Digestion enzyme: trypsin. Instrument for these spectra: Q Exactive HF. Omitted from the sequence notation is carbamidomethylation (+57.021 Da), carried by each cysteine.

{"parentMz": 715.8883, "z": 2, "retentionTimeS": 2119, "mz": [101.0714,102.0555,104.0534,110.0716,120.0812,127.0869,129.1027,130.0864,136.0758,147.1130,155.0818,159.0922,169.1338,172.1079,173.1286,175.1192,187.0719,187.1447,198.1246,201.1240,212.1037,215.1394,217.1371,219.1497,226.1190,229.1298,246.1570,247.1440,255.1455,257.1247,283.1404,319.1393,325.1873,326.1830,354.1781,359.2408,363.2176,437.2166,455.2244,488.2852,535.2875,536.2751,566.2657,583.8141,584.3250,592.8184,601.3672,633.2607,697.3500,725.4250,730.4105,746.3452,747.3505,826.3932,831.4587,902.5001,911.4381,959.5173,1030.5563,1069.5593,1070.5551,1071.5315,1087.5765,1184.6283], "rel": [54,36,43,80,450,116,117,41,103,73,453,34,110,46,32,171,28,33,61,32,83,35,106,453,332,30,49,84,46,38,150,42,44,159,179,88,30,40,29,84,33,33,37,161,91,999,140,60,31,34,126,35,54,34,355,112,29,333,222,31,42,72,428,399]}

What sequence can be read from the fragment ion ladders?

Precursor at m/z 715.8883 and 2+, hence neutral mass 1429.762 Da.

y-ion series, C-terminus onward, starting at 19.018 (water plus a proton):
y1 175.1192: +156.1014 = R
y2 246.1570: +71.0378 = A
y3 359.2408: +113.0838 = L/I
y4 488.2852: +129.0444 = E
y5 601.3672: +113.0820 = L/I
y6 730.4105: +129.0433 = E
y7 831.4587: +101.0482 = T
y8 902.5001: +71.0414 = A
y9 959.5173: +57.0172 = G
y10 1030.5563: +71.0390 = A
y11 1087.5765: +57.0202 = G
y12 1184.6283: +97.0518 = P
MH+ exceeds the last y ion by 246.14, corresponding to possibly F + V (order not shown)

Sequence with mass gaps: {246.14}PGAGATELELAR. Any L could be I.

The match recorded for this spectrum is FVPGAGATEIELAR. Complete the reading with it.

FV weighs 246.137, for the gap of 246.14.
The peptide's calculated mass is 1429.757 Da.

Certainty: almost certain, 99%
Peak labels: 592.8184 y12++ | 155.0818 internal PG | 219.1497 a2 | 120.0812 imm(F) | 1087.5765 y11 | 1184.6283 y12 | 831.4587 y7 | 959.5173 y9 | 226.1190 internal PGA | 1030.5563 y10 | 354.1781 internal PGAGA | 175.1192 y1 | 583.8141 y12-H2O++ | 326.1830 b3-H2O | 283.1404 internal PGAG | 601.3672 y5 | 730.4105 y6 | 127.0869 internal PG-CO | 902.5001 y8 | 359.2408 y3 | 247.1440 b2 | 488.2852 y4 | 246.1570 y2 | 325.1873 internal VPGA | 1070.5551 y11-NH3 | 257.1247 internal GAGA | 102.0555 imm(E) | 535.2875 y11-H2O++ | 1069.5593 y11-H2O | 455.2244 internal PGAGAT